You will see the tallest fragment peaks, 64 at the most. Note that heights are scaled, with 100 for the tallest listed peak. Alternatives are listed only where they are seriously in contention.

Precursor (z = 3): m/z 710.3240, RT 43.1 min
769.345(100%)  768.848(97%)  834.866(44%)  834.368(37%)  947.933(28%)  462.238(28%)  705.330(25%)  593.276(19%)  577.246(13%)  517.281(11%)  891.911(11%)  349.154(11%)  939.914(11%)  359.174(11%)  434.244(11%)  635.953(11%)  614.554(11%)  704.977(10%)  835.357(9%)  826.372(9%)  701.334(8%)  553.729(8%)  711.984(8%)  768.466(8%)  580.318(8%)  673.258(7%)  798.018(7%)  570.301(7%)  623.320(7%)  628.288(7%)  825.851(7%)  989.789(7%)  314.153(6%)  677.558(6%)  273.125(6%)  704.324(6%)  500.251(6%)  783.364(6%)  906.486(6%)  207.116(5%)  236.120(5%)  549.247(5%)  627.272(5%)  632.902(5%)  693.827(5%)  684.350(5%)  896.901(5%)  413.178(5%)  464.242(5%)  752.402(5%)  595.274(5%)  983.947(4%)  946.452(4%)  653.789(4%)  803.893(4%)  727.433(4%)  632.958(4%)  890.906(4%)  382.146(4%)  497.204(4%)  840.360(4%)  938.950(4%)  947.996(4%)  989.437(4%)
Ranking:
1) YANLMPWDGHMSFFDIGK [probable, 90%]
Precursor mass error: -2.1 ppm; Explained intensity: 55%; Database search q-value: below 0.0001; Neutral mass: 2127.950 Da; Order not shown by the fragments: Y1-A2, P6-W7, D8-K18
Annotated peaks:
769.345(100%)[y13++ isotope]  768.848(97%)[y13++]  834.866(44%)[y14++ isotope]  834.368(37%)[y14++]  947.933(28%)[y16++]  462.238(28%)[b4]  705.330(25%)[?]  593.276(19%)[b5]  577.246(13%)[?]  517.281(11%)[?]  891.911(11%)[?]  349.154(11%)[b3]  939.914(11%)[?]  359.174(11%)[int. NLM]  434.244(11%)[?]  635.953(11%)[?]  614.554(11%)[?]  704.977(10%)[?]  835.357(9%)[?]  826.372(9%)[?]  701.334(8%)[?]  553.729(8%)[?]  711.984(8%)[?]  768.466(8%)[?]  580.318(8%)[?]  673.258(7%)[?]  798.018(7%)[?]  570.301(7%)[?]  623.320(7%)[?]  628.288(7%)[?]  825.851(7%)[y14-NH3++]  989.789(7%)[?]  314.153(6%)[?]  677.558(6%)[?]  273.125(6%)[?]  704.324(6%)[prec-H2O+++]  500.251(6%)[?]  783.364(6%)[?]  906.486(6%)[?]  207.116(5%)[a2]  236.120(5%)[?]  549.247(5%)[?]  627.272(5%)[y11++]  632.902(5%)[?]  693.827(5%)[?]  684.350(5%)[?]  896.901(5%)[?]  413.178(5%)[?]  464.242(5%)[?]  752.402(5%)[?]  595.274(5%)[?]  983.947(4%)[?]  946.452(4%)[?]  653.789(4%)[?]  803.893(4%)[?]  727.433(4%)[?]  632.958(4%)[?]  890.906(4%)[y15++]  382.146(4%)[?]  497.204(4%)[int. SFFD]  840.360(4%)[b14-H2O++]  938.950(4%)[?]  947.996(4%)[?]  989.437(4%)[?]

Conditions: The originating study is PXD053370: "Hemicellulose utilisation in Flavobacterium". Organism(s): Flavobacterium sp. F52. Sample details: strain: DSM2064 (UW101); material: whole cells; medium: minimal A medium with xyloglucan. The proteins were cleaved with trypsin. Data acquired on Orbitrap Fusion.